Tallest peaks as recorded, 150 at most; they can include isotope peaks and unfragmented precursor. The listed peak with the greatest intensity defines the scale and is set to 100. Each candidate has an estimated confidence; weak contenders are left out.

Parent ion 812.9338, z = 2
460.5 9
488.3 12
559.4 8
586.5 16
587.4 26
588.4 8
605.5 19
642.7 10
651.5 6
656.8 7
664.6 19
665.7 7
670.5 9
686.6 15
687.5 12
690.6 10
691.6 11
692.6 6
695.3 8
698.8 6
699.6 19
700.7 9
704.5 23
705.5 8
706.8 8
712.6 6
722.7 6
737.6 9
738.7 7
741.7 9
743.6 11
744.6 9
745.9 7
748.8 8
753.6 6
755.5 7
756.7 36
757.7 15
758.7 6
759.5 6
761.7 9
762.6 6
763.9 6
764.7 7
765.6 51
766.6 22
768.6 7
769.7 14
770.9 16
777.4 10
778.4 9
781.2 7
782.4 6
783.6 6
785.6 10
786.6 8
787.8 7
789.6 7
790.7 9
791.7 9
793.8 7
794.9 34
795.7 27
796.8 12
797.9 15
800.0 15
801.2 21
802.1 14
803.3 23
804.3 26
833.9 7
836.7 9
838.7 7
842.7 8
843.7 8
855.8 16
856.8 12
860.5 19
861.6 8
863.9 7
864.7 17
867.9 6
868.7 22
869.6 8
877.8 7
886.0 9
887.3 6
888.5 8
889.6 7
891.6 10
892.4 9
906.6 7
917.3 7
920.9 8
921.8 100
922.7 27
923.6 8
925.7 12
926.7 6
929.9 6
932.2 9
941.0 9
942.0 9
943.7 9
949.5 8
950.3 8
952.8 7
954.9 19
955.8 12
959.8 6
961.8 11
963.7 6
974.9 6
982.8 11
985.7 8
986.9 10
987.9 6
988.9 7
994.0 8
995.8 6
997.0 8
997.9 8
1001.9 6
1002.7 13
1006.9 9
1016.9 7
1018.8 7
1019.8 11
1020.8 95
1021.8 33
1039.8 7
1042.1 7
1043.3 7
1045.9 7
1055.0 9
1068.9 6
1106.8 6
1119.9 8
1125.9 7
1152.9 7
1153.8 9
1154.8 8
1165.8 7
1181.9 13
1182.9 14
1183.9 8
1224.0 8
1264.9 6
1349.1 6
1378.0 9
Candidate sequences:
1) EFNDVVGVTGFVLTK	confident, 99%
Elemental formula: C75H117N17O23; Calculated monoisotopic mass: 1623.8508 Da; Precursor error: +1.4 ppm; Cleavages seen: 9 of 14; From protein: SRP54-type proteins GTP-binding domain-containing protein (SELMODRAFT_77470, D8QS00); Protein positions: 272-286; Neutral mass: 1623.853 Da
Identified fragments: [(460.5, "y(4)"), (664.6, "y(6)"), (765.6, "y(7)"), (864.7, "y(8)"), (921.8, "y(9)"), (1020.8, "y(10)"), (1119.9, "y(11)"), (605.5, "b(5)"), (704.5, "b(6)"), (860.5, "b(8)"), (1018.8, "b(10)"), (1165.8, "b(11)"), (1264.9, "b(12)"), (1002.7, "y(10)-H2O"), (488.3, "b(4)-H2O"), (587.4, "b(5)-H2O"), (686.6, "b(6)-H2O"), (804.3, "parent-H2O^2"), (665.7, "y(6) 13C"), (705.5, "b(6) 13C"), (766.6, "y(7) 13C"), (861.6, "b(8) 13C"), (922.7, "y(9) 13C"), (1021.8, "y(10) 13C")]

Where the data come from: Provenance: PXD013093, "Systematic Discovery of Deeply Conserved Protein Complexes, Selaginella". Organism: Selaginella moellendorffii. The sample: run type: fraction series; material: green tissue; extract: native protein extract, size exclusion chromatography; fraction: SEC fraction 20. Protein cleavage by trypsin. Source instrument: Orbitrap Fusion Lumos. Expect fragment mass errors of up to 0.5 m/z.